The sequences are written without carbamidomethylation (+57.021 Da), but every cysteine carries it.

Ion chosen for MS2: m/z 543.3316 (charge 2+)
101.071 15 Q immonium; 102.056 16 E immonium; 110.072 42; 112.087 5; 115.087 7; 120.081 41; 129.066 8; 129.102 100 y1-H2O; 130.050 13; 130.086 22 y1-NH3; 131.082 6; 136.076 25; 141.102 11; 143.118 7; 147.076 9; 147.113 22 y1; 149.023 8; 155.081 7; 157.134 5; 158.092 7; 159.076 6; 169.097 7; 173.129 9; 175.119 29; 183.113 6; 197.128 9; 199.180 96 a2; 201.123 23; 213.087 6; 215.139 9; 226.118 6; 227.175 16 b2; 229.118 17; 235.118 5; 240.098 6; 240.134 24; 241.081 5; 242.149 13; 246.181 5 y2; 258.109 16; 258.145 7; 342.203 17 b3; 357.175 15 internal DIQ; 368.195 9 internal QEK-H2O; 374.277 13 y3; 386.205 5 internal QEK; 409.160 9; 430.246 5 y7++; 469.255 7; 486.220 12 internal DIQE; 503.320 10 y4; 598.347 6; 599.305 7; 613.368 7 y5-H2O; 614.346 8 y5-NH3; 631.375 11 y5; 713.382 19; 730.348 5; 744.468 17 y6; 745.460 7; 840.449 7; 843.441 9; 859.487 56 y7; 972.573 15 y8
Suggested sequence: IIDIQEKVK [99%]
Modified residues: none
Chemical formula: C49H88N12O15
Calculated mass: 1084.6492 Da
Mass error: -0.5 ppm
Explained intensity: 51%
Backbone bonds with an ion: 8 of 8
Source protein: Nucleoprotein TPR (TPR, P12270)
Species: Homo sapiens
Precursor neutral mass: 1084.649 Da
Residues the ladder does not order: none

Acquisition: The origin of the sample is Homo sapiens. Sample details: material: peripheral blood mononuclear cells; treatment: inflammatory stimulation plus dexamethasone; extract: nuclear proteins; method: Q Exactive LC-MS/MS. Protease for the digest: trypsin. Peptide fragmentation: HCD.